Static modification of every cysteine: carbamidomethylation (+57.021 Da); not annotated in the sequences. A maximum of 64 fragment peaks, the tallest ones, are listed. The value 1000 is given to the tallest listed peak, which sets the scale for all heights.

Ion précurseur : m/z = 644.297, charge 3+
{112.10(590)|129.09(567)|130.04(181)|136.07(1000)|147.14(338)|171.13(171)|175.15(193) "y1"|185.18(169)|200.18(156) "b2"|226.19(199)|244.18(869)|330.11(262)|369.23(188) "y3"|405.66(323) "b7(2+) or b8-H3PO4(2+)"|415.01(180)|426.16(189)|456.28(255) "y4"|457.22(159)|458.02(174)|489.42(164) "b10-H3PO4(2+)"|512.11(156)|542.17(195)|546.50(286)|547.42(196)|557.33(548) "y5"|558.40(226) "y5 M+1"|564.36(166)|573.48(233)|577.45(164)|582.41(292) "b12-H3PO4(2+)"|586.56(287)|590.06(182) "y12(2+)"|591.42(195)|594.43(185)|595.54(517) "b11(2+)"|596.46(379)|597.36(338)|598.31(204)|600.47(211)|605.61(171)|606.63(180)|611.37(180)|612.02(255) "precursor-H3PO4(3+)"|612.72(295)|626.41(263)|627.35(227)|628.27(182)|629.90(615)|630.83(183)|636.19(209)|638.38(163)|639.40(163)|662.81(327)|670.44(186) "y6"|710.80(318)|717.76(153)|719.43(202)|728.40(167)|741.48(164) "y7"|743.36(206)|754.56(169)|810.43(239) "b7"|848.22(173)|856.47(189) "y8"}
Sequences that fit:
  KAS(ph)EPCGPPADAITSPPR, 0.99
Modifications: phosphorylation on S3
Bonds covered: 10 of 17
Organism: Homo sapiens
Order taken from the database: K1-A2, S3-C6, P8-A10

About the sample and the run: organism=Homo sapiens. Sample details: material: fresh frozen brain tissue; clinical group: normal brain. Data acquired on Orbitrap Fusion Lumos. Fragment masses are of low resolution, good to about 0.5 m/z.